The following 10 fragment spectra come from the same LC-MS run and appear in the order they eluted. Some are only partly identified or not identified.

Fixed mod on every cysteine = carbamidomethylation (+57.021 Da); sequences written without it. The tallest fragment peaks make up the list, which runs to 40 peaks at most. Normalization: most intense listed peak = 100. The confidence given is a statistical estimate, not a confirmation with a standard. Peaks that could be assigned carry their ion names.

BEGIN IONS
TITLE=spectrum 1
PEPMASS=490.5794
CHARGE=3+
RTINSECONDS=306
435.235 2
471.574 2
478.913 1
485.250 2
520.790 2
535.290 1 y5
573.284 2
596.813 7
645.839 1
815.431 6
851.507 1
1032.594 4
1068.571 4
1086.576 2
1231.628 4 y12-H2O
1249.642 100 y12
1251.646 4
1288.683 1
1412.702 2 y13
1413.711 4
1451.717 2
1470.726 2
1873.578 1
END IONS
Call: GYTGANQSRMAVSK
Posterior probability: 0.60
Alternatives: another sequence or form [0.40]

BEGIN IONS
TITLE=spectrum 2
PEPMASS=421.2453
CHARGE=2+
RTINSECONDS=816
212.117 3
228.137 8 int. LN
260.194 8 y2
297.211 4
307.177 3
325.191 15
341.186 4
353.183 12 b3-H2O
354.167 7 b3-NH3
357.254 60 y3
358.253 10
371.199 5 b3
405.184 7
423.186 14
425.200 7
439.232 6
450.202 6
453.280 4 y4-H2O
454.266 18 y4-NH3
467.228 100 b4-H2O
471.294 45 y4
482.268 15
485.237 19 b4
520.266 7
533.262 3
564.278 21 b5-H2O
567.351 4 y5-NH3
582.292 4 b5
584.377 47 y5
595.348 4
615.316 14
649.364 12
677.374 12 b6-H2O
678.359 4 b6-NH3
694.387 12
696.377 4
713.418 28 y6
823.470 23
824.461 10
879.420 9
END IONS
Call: QELNPLK
Posterior probability: 0.99
PTMs: none
Elemental formula: C37H64N10O12
Theoretical neutral mass: 840.4705 Da
Share of listed intensity explained: 68%
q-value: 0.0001

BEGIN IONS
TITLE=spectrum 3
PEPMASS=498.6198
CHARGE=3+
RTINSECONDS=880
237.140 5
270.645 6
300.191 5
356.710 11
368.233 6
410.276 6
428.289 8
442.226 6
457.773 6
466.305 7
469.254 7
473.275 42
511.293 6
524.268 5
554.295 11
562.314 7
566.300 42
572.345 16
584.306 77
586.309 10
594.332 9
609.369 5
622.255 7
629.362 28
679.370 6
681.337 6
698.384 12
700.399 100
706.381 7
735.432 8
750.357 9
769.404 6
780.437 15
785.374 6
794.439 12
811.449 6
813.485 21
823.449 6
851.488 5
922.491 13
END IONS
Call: no peptide assigned

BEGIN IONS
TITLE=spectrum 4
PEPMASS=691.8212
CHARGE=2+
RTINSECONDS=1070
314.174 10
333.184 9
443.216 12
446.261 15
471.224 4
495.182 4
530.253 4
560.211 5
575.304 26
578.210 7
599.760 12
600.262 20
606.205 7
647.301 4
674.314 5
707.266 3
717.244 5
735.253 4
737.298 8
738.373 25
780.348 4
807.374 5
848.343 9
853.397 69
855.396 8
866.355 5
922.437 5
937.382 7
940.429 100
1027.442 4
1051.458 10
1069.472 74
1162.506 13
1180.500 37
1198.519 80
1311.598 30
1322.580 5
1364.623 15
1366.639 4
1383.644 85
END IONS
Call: not identified

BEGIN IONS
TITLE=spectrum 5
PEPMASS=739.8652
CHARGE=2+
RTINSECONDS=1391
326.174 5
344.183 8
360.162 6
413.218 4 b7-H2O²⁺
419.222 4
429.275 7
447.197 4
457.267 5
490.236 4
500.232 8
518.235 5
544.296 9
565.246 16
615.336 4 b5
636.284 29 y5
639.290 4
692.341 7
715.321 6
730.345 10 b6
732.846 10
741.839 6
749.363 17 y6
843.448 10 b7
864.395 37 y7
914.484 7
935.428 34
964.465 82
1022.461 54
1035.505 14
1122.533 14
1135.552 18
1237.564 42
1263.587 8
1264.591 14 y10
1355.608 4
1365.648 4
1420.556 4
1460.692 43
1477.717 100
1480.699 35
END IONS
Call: VDMLRDIM(+15.99)DAQR
Posterior probability: 0.35
Alternatives: another sequence or form [0.65]

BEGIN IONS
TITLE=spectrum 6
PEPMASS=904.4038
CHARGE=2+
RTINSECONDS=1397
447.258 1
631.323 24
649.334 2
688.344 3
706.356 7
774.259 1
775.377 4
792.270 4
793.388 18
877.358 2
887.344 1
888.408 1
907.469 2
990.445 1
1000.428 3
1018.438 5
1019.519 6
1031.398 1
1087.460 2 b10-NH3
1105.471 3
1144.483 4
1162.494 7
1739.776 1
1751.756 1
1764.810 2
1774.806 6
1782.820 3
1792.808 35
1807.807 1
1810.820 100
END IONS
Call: SNLCALCIGDEQGENK
Posterior probability: 0.35
Alternatives: another sequence or form [0.65]

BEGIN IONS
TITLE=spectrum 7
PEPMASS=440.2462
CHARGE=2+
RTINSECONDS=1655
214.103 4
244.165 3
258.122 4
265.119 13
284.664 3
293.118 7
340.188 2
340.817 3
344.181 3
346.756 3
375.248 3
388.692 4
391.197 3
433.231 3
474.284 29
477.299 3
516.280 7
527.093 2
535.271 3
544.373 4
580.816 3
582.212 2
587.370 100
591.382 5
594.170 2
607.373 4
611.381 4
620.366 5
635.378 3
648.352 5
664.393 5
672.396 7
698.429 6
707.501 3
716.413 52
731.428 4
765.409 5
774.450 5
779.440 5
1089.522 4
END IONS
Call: no reliable match

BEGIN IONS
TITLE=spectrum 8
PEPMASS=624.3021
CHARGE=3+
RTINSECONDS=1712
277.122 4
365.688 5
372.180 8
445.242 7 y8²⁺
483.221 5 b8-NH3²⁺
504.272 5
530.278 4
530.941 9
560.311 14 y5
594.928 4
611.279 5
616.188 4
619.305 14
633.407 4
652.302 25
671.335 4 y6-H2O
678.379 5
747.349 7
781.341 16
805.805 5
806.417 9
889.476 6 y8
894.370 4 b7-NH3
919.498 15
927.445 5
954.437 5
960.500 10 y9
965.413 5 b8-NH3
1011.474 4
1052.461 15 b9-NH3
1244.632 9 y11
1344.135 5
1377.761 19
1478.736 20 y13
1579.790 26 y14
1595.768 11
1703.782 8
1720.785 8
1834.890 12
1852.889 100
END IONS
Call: QYTSFHFASLEDVQAK
Posterior probability: 0.85
Alternatives: another sequence or form [0.15]
PTMs: none
Elemental formula: C85H123N21O27
Theoretical neutral mass: 1869.8897 Da
Share of listed intensity explained: 28%
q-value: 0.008

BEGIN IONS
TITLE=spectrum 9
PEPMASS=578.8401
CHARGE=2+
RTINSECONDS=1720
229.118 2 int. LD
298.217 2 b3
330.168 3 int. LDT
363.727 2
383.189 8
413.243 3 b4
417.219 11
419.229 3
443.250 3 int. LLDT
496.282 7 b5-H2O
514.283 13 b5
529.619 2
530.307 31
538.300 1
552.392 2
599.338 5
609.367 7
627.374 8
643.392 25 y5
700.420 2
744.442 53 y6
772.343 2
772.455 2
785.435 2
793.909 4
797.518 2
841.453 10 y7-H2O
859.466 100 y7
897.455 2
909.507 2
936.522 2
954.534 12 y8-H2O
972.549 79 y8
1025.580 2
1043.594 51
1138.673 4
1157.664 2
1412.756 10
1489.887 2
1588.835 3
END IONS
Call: ALLDTQNLLR
Posterior probability: 0.85
Alternatives: another sequence or form [0.15]
PTMs: none
Elemental formula: C50H89N15O16
Theoretical neutral mass: 1155.6612 Da
Share of listed intensity explained: 64%
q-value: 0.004

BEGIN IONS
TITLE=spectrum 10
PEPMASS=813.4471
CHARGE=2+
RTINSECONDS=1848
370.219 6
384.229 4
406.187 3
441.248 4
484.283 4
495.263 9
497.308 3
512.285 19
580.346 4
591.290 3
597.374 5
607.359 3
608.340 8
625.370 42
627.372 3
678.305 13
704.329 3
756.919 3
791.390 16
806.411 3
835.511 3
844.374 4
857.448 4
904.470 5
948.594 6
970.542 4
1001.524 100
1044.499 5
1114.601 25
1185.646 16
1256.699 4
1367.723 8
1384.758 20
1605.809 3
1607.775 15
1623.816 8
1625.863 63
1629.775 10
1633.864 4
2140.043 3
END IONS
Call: not identified

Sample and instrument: Proteins were cut into peptides with trypsin. Mass spectrometer used: timsTOF Pro.